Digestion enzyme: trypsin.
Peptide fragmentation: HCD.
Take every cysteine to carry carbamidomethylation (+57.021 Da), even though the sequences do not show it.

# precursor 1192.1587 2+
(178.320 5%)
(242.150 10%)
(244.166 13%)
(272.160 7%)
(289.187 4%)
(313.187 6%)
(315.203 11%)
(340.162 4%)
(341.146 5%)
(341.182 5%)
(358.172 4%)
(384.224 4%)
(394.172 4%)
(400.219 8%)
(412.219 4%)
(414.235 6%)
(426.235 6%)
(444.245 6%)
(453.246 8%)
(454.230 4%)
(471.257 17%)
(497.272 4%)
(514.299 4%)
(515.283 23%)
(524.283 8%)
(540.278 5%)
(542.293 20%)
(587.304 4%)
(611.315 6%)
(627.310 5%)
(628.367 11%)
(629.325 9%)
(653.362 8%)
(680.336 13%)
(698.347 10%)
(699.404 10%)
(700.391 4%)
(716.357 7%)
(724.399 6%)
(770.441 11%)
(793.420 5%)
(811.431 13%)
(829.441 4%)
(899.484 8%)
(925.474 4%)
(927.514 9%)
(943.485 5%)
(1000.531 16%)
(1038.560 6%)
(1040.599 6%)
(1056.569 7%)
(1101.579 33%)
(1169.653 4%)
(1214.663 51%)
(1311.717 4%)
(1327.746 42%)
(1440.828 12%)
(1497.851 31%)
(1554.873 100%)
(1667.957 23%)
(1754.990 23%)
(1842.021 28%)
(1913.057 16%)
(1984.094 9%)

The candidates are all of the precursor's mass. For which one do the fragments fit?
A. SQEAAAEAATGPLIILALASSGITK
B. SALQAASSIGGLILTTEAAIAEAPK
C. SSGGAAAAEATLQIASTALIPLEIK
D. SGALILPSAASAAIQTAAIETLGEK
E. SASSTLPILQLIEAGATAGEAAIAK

Choose B, SALQAASSIGGLILTTEAAIAEAPK.

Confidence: secure
Marked peaks: {"y16+": 1554.87, "y12+": 1214.66, "y13+": 1327.75, "y11+": 1101.58, "y15+": 1497.85, "y19+": 1842.02, "y17+": 1667.96, "y18+": 1754.99, "y5+": 515.28, "b6+": 542.29, "b5+": 471.26, "y10+": 1000.53, "y20+": 1913.06, "b9-H2O+": 811.43, "y2+": 244.17, "y14+": 1440.83, "y8+": 770.44, "y3+": 315.20, "y6+": 628.37, "int. LQ": 242.15, "y7+": 699.40, "b8-H2O+": 698.35, "y21+": 1984.09, "b7+": 629.33, "b6-H2O+": 524.28, "b5-H2O+": 453.25, "b4+": 400.22, "y9+": 899.48, "b12+": 1056.57, "b3+": 272.16, "b8+": 716.36, "b7-H2O+": 611.32, "y4+": 444.25, "b12-H2O+": 1038.56, "int. ALQ": 313.19, "y4-H2O+": 426.24, "b11+": 943.49, "y5-H2O+": 497.27, "b5-NH3+": 454.23, "b9+": 829.44, "int. QAAS": 358.17, "b13+": 1169.65, "int. ALQA": 384.22, "b11-H2O+": 925.47, "a6+": 514.30}